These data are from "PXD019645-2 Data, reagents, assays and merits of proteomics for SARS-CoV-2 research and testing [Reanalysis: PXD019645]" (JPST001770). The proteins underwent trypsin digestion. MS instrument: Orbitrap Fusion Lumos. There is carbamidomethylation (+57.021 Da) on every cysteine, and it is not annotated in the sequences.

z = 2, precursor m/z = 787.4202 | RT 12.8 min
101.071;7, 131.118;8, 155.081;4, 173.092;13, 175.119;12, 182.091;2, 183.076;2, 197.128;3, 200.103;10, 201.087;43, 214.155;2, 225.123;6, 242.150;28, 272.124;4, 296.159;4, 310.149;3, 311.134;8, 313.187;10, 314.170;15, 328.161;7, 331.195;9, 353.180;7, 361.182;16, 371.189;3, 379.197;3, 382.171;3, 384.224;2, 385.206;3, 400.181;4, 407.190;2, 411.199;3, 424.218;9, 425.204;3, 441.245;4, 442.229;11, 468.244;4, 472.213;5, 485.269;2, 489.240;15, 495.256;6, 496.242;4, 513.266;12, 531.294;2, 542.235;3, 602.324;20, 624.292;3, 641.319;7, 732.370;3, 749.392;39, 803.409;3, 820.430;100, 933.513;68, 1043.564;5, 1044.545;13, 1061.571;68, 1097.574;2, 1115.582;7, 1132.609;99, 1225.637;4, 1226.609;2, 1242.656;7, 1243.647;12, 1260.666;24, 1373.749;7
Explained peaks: 820.430 y7 | 1132.609 y10 | 933.513 y8 | 1061.571 y9 | 201.087 b2 | 749.392 y6 | 242.150 internal-LQ | 1260.666 y11 | 602.324 y5 | 361.182 y3 | 489.240 y4 | 314.170 b3 | 173.092 a2 | 1044.545 y9-NH3 | 175.119 y1 | 513.266 b5 | 1243.647 y11-NH3 | 442.229 b4 | 313.187 internal-LQA | 200.103 internal-QA | 424.218 b4-H2O | 1242.656 y11-H2O | 101.071 immonium Q | 1115.582 y10-NH3 | 641.319 b6 | 328.161 internal-QAQ | 353.180 internal-ELQ-H2O | 1373.749 y12 | 495.256 b5-H2O | 472.213 y4-NH3 | 1043.564 y9-H2O | 496.242 b5-NH3 | 441.245 internal-LQAQ | 296.159 b3-H2O | 425.204 b4-NH3 | 371.189 internal-ELQ | 624.292 b6-NH3 | 803.409 y7-NH3 | 732.370 y6-NH3 | 485.269 a5 | 183.076 b2-H2O | 384.224 internal-AQIA | 531.294 y9 2+ | 214.155 internal-LQ-CO
Sequence: AELQAQIAFLQGER (99%)
PTMs: none; Formula: C69H112N20O22; Share of listed intensity explained: 90%; Cleavages seen: 11 of 13; Order not shown by the fragments: A1-E2, G12-E13